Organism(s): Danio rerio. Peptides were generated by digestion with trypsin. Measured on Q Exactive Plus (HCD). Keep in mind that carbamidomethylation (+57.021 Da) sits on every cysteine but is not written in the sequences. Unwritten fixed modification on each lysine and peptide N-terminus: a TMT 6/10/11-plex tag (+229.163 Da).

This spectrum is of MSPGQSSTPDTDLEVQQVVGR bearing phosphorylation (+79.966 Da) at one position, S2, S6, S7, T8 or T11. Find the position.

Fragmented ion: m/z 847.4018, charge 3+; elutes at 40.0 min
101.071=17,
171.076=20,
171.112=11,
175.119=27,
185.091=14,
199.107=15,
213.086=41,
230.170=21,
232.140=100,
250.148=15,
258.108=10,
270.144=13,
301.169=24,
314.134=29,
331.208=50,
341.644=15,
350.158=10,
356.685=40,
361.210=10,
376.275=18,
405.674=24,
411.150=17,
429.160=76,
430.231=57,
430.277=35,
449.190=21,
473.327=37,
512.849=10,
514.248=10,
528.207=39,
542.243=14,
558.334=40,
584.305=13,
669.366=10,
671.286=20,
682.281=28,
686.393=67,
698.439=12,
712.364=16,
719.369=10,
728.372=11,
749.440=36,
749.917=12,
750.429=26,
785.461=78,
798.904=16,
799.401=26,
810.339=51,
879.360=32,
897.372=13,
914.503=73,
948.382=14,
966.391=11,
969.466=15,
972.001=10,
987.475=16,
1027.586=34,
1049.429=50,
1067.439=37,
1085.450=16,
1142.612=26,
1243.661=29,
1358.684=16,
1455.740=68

When tested against b2 at 528.207, b4 at 682.281 and b5 at 810.339, the placement at S2 holds and the placement at S6 does not. Ion(s) b2 at 528.207, b4 at 682.281 and b5 at 810.339: match for S2, no match for S7. Modification at S2 explains b2 at 528.207, b4 at 682.281 and b5 at 810.339; modification at T8 does not. MS(ph)PGQSSTPDTDLEVQQVVGR, with S2 as the site.

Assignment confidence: very strong
Fragment annotation:
101.07 → imm(Q)
171.11 → TP-CO internal
175.12 → y1
185.09 → PD-CO internal
199.11 → TP internal
213.09 → PD internal
230.17 → cleaved tag
232.14 → y2
314.13 → TPD internal
331.21 → y3
361.21 → b1
429.16 → PDTD internal
430.23 → b2-H3PO4
430.28 → y4
528.21 → b2
542.24 → PDTDL internal
558.33 → y5
584.31 → b4-H3PO4
669.37 → y6-NH3
671.29 → PDTDLE internal
682.28 → b4
686.39 → y6
712.36 → b5-H3PO4
719.37 → y13-H2O^2
728.37 → y13^2
785.46 → y7
799.40 → b6-H3PO4
810.34 → b5
879.36 → b6-H2O
897.37 → b6
914.50 → y8
966.39 → b7-H2O
987.48 → b8-H3PO4
1027.59 → y9
1067.44 → b8-H2O
1085.45 → b8
1142.61 → y10
1243.66 → y11
1358.68 → y12
1455.74 → y13